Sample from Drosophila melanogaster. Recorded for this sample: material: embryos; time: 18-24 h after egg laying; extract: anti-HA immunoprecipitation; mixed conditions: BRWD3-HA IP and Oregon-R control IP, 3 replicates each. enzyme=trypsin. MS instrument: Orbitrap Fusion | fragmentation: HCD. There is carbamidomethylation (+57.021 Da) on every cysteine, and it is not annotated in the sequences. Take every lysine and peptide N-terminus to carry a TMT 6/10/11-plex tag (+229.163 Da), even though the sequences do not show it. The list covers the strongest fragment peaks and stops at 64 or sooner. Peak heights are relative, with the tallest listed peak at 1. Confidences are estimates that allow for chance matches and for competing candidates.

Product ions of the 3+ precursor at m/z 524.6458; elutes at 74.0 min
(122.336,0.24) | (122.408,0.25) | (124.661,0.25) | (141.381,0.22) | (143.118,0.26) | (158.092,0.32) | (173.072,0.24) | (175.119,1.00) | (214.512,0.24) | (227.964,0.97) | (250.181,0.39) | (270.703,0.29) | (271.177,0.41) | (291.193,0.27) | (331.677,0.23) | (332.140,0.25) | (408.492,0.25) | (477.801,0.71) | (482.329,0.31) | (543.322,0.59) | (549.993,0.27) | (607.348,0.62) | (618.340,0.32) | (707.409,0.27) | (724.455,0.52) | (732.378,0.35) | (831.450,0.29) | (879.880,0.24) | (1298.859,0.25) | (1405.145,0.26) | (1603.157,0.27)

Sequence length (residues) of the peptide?
The peptide has 11 residues.

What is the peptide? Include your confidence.
LRLEVNMQALR (0.99)

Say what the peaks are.
y1 (175.119), y5 (618.340), y6 (732.378), y7 (831.450), b2^2+ (250.181), b6^2+ (477.801), b7^2+ (543.322), b8^2+ (607.348), y1-NH3 (158.092), y2-NH3 (271.177), b2-NH3 (482.329), b4-NH3 (724.455)

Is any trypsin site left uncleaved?
1 left uncut: after R2.

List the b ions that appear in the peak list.
b2, b6, b7 and b8.